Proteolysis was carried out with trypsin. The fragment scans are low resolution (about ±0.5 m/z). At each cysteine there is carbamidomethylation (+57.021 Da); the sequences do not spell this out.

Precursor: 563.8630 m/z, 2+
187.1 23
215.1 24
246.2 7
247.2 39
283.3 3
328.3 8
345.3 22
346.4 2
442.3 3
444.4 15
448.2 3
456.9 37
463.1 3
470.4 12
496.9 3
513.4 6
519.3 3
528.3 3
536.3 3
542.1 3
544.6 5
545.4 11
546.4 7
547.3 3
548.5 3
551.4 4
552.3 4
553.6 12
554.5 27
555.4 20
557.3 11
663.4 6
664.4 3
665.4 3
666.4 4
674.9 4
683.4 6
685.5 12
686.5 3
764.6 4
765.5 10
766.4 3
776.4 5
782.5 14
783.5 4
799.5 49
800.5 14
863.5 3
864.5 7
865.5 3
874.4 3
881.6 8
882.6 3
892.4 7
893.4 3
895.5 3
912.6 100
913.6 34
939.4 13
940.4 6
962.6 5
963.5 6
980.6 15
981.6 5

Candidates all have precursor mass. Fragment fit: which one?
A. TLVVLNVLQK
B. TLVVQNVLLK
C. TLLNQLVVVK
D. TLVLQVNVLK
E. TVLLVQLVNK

Option C: TLLNQLVVVK. Count the b and y ions that match: 5 for A, 5 for B, 16 for C, 6 for D and 2 for E.

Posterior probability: 99%
Peak labels: 246.2 [y2], 345.3 [y3], 444.4 [y4], 557.3 [y5], 685.5 [y6], 799.5 [y7], 912.6 [y8], 456.9 [y8++], 513.4 [y9++], 215.1 [b2], 328.3 [b3], 442.3 [b4], 683.4 [b6], 782.5 [b7], 881.6 [b8], 980.6 [b9], 895.5 [y8-NH3], 666.4 [b6-NH3], 764.6 [b7-H2O], 765.5 [b7-NH3], 863.5 [b8-H2O], 864.5 [b8-NH3], 962.6 [b9-H2O], 963.5 [b9-NH3], 187.1 [a2], 686.5 [y6 iso1], 766.4 [b7-NH3 iso1], 783.5 [b7 iso1], 800.5 [y7 iso1], 865.5 [b8-NH3 iso1], 882.6 [b8 iso1], 913.6 [y8 iso1], 981.6 [b9 iso1]